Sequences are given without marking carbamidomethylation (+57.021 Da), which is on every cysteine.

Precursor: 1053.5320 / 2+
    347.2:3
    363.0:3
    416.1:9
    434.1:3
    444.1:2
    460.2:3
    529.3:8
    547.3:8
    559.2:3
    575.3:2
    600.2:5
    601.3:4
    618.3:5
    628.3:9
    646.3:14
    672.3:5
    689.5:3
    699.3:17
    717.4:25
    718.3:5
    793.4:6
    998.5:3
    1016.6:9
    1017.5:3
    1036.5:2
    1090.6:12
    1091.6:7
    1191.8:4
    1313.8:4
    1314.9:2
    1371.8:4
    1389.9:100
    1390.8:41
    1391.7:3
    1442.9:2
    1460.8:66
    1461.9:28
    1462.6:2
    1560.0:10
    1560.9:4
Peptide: SCDALVAPTTPTVAFTLGER, probability 0.90
Chemical formula: C91H148N24O31S
Calculated monoisotopic mass: 2105.0463 Da
Precursor error: +1.5 ppm
Cleavages seen: 9 of 19
Precursor neutral mass: 2105.049 Da
Residues the ladder does not order: S1-D3, P8-T9, P11-V13, A14-F15, T16-R20
Fragment matches:
363.0	b_3
416.1	b_4-H2O
434.1	b_4
529.3	b_5-H2O
547.3	b_5
575.3	y_5
618.3	a_6
628.3	b_6-H2O
646.3	b_6
689.5	a_7
699.3	b_7-H2O
717.4	b_7
718.3	b_7 isotope
793.4	y_7
998.5	b_10-H2O
1016.6	b_10
1017.5	b_10 isotope
1090.6	y_10
1091.6	y_10 isotope
1191.8	y_11
1313.8	b_13
1314.9	b_13 isotope
1371.8	y_13-H2O
1389.9	y_13
1390.8	y_13 isotope
1442.9	y_14-H2O
1460.8	y_14
1461.9	y_14 isotope
1560.0	y_15
1560.9	y_15 isotope

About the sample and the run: Sample source (organism): Cutibacterium granulosum DSM 20700. The proteins were cleaved with trypsin. Setup: Orbitrap Fusion Lumos, CID. Fragment m/z values are accurate only to about 0.5.